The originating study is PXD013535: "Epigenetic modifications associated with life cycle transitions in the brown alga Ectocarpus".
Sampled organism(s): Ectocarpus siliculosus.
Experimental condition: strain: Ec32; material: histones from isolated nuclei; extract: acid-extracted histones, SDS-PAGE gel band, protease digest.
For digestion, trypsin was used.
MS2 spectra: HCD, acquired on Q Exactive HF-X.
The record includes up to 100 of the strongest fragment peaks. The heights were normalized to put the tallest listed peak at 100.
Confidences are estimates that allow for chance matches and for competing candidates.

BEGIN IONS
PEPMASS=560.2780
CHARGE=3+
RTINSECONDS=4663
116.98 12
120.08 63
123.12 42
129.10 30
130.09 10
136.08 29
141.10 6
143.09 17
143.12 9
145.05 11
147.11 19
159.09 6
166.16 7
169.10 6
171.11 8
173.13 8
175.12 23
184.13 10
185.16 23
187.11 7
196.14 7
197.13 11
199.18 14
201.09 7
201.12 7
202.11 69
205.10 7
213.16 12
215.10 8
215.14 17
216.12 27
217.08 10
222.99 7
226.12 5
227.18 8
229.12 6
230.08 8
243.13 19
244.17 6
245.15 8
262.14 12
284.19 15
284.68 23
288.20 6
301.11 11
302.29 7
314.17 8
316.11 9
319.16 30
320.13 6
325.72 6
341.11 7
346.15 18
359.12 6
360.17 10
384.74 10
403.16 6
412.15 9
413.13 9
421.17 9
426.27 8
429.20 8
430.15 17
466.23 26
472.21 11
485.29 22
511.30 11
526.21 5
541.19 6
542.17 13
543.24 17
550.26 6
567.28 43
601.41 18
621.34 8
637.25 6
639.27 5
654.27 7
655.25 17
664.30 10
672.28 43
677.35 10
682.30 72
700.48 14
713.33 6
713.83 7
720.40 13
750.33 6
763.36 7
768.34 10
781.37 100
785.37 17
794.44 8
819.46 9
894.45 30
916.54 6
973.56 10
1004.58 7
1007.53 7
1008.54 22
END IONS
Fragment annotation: 147.11 y1 | 262.14 y2 | 319.16 y3 | 466.23 y4 | 567.28 y5 | 682.30 y6 | 781.37 y7 | 894.45 y8 | 243.13 b2 | 472.21 b4 | 543.24 b5 | 672.28 b6 | 785.37 b7 | 129.10 y1-H2O | 130.09 y1-NH3 | 664.30 y6-H2O | 763.36 y7-H2O | 526.21 b5-NH3 | 654.27 b6-H2O | 655.25 b6-NH3 | 768.34 b7-NH3 | 215.14 a2 | 301.11 int. NDA | 314.17 int. AEI | 316.11 int. DAE | 320.13 int. FGD | 341.11 int. END-H2O | 359.12 int. END | 421.17 int. DTFG | 429.20 int. DAEI | 430.15 int. ENDA | 120.08 F immonium
ID: IENDAEIIVDTFGDK
Estimated confidence: confident, 99%
Elemental formula: C73H115N17O28 | Cleavages seen: 12 of 14 | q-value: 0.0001 | Neutral mass: 1677.812 Da | Residues whose order the peaks leave open: I1-E2, N3-D4